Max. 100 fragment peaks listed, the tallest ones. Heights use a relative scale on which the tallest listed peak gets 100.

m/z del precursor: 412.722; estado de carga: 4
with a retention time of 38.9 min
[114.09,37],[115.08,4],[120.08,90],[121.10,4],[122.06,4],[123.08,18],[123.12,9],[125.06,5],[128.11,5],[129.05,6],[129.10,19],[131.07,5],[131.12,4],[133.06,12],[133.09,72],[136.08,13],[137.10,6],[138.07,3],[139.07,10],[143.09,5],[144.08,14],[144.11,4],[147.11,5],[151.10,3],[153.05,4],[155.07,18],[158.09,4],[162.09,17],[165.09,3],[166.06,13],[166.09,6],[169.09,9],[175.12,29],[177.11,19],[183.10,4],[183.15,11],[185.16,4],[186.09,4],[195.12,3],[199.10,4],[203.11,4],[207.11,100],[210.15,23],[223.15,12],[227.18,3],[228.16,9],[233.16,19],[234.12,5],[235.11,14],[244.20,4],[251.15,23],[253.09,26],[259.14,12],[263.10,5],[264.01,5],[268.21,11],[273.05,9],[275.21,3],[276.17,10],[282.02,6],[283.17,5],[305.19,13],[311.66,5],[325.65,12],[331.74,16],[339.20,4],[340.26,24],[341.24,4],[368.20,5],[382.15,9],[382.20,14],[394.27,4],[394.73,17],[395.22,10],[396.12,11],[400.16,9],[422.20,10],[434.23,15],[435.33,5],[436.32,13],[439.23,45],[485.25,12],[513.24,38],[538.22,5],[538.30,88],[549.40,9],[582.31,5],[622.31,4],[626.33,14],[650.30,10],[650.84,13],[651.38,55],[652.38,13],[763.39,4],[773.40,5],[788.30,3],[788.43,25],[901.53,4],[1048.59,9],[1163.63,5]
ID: SFIHDFLHIVYTR
Certainty: confident, 99%
Lower-ranked matches: none found
PTMs: none | Molecular formula: C79H114N20O19 | Calculated monoisotopic mass: 1646.8569 Da | Explained intensity: 50% | Cleavages seen: 11 of 12 | Organism: Saccharomyces cerevisiae
Ion assignments:
120.08	Imm-F
136.08	Imm-Y
158.09	y1-17
175.12	y1
207.11	a2
223.15	int IH-28
234.12	b4-18^2
235.11	b2
251.15	int IH
253.09	int HD
259.14	y2-17
263.10	int DF
276.17	y2
394.73	y6^2
400.16	int HDF
422.20	y3-17
434.23	y10^3
439.23	y3
485.25	b4
513.24	int FIHD
538.30	y4
582.31	y9^2
650.84	y10^2
651.38	y5
788.43	y6
901.53	y7
1048.59	y8
1163.63	y9

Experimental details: Organism: Saccharomyces cerevisiae. Experimental condition: material: purified Dot1p protein (gel band). The protease here was trypsin. Data were collected on Q Exactive HF.